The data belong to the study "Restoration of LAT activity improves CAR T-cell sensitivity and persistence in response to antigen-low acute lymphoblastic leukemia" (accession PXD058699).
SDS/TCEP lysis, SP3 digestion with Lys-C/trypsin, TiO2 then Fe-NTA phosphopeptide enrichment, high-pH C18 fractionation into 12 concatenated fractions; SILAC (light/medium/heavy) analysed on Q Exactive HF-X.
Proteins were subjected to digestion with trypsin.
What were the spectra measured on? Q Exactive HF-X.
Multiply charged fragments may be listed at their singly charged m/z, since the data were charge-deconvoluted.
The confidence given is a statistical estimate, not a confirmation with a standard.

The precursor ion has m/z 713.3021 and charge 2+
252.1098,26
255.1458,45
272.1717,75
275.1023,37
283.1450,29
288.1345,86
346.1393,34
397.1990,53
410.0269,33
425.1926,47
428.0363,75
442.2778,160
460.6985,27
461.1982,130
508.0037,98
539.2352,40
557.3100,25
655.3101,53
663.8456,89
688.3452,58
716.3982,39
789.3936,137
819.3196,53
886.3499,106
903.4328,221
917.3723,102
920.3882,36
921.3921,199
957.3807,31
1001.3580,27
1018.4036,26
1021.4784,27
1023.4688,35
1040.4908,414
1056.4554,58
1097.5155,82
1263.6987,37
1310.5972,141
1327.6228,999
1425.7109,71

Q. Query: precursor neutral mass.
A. Mass (neutral) 1424.590 Da, computed as (m/z − 1.00728) × 2.

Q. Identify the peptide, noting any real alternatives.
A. T[Phospho]FGHNTMDAVPR 99%

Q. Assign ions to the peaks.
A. 272.1717 y2, 442.2778 y4, 557.3100 y5, 688.3452 y6, 789.3936 y7, 903.4328 y8, 1040.4908 y9, 1097.5155 y10, 255.1458 y2-NH3, 1023.4688 y9-NH3, 288.1345 b3-H3PO4, 425.1926 b4-H3PO4, 539.2352 b5-H3PO4, 886.3499 b8-H3PO4, 957.3807 b9-H3PO4, 1056.4554 b10-H3PO4